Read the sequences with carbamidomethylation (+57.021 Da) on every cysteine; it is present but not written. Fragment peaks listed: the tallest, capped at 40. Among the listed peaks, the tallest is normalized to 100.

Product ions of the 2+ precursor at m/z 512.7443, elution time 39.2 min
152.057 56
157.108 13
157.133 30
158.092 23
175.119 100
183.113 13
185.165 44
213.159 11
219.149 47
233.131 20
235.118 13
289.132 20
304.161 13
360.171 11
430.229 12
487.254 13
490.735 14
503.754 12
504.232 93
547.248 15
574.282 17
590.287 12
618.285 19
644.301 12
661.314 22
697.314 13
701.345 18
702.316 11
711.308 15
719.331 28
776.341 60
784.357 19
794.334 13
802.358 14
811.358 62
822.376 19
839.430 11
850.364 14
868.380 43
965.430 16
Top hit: RGAMMATMR (prob. 0.99)
Modified residues: none
Calculated mass: 1023.4776 Da
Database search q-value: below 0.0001
From protein: Vitamin B12-dependent ribonucleotide reductase (SPO3194, Q5LNK9)
Location: 161-169
Protein's organism: Ruegeria pomeroyi
Observed mass: 1023.474 Da
Annotation: y1 at 175.119, precursor-17^2 at 504.232, y7 at 811.358, y8 at 868.380, b7 at 719.331, y1-17 at 158.092, y2-17 at 289.132, a8 at 822.376, b6 at 618.285, b5 at 547.248, b8 at 850.364, y1-18 at 157.108, y7-17 at 794.334, a6 at 590.287, b7^2 at 360.171
Probable co-eluting peptide: VFDSSGPEGK [z=2] - y4 at 430.229, y5 at 487.254, y6 at 574.282, y7 at 661.314, y8 at 776.341

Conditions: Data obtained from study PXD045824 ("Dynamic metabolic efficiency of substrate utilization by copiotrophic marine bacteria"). Species listed for the study: Alteromonas macleodii and Ruegeria pomeroyi DSS-3. Experimental condition: strain: DSS-3; material: cells; medium: glucose + acetate. The protein sample was treated with trypsin for digestion. Run on Orbitrap Fusion.